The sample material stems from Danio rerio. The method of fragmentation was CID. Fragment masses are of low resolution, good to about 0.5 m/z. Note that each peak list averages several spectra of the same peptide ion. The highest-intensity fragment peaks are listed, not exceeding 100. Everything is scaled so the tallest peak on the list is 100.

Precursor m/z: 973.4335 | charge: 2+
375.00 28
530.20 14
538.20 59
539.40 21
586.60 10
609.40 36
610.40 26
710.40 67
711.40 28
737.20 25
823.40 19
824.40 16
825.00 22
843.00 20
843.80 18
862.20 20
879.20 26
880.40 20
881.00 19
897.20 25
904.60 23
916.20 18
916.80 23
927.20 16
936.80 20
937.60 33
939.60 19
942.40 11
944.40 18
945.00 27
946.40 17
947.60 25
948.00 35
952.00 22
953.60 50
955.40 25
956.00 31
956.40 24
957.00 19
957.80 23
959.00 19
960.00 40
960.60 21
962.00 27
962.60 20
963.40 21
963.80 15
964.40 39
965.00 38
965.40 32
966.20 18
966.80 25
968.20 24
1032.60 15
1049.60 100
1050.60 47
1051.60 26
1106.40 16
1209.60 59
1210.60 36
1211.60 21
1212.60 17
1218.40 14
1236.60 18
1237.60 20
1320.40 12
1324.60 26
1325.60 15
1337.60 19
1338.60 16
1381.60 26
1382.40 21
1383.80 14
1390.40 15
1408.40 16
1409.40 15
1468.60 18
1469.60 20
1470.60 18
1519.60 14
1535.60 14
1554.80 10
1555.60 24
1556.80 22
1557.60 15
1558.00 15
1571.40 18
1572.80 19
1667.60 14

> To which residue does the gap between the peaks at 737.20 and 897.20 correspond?
The two peaks differ by 160.00; this matches cysteine (C) with carbamidomethylation, residue mass 160.03.

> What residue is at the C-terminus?
The residue is arginine (R).

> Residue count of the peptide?
It contains 17 residues.

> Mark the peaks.
- y(4), 538.20
- y(5), 609.40
- y(6), 710.40
- y(6) 13C, 711.40
- b(7), 737.20
- y(7), 823.40
- y(15)++, 843.00
- b(8)-H2O, 879.20
- b(8), 897.20
- parent-H2O++, 964.40
- y(9), 1049.60
- y(9) 13C, 1050.60
- b(10)-NH3, 1106.40
- y(10), 1209.60
- y(10) 13C, 1210.60
- b(11)-H2O, 1218.40
- b(11), 1236.60
- b(12)-NH3, 1320.40
- y(11), 1324.60
- y(11) 13C, 1325.60
- b(12), 1337.60
- b(12) 13C, 1338.60
- y(12), 1381.60
- y(12) 13C, 1382.40
- y(13), 1468.60
- y(13) 13C, 1469.60
- y(14), 1555.60

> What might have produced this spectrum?
1) NFESSGDC[Carbamidomethyl]PELTAYLSR (confidence 0.99)

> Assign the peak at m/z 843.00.
m/z 843.00 is labelled y(15)++, which refers to the last 15 residues (ESSGDCPELTAYLSR), charge 2+.

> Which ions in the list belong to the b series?
b7, b8, b11 and b12.